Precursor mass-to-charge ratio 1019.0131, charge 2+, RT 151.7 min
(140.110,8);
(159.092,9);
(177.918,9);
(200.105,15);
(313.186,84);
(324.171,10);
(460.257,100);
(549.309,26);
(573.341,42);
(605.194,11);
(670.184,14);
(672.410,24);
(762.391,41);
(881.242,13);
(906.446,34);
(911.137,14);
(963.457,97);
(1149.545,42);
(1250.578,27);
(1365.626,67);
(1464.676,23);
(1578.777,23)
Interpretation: [+43.0058]-GVLFLVDTWGGSPFNAASR - 90%
Mods: carbamylation on the N-terminus; Elemental formula: C93H137N25O27; Calculated monoisotopic mass: 2036.0116 Da; Error: +0.0 ppm; Bonds covered: 10 of 18; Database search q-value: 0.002; Residues whose order the peaks leave open: G1-V2, G11-S12, P13-R19
Fragment ions:
ion	m/z
b4	460.257
y10	963.457
b3	313.186
y13	1365.626
y11	1149.545
b5	573.341
y7	762.391
y9	906.446
y12	1250.578
b6	672.410
y14	1464.676
b2	200.105
imm W	159.092

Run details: The sample was prepared from Salmonella enterica subsp. enterica serovar Typhimurium str. 14028S. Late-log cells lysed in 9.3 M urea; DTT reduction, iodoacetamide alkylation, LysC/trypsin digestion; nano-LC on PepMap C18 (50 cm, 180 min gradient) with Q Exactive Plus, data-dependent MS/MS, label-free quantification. The sample: strain: 14028s (NCTC 12023); genotype: wild type; material: whole cell lysate; treatment: growth temperature 20 °C; medium: LB medium. The peptides come from proteins digested with trypsin.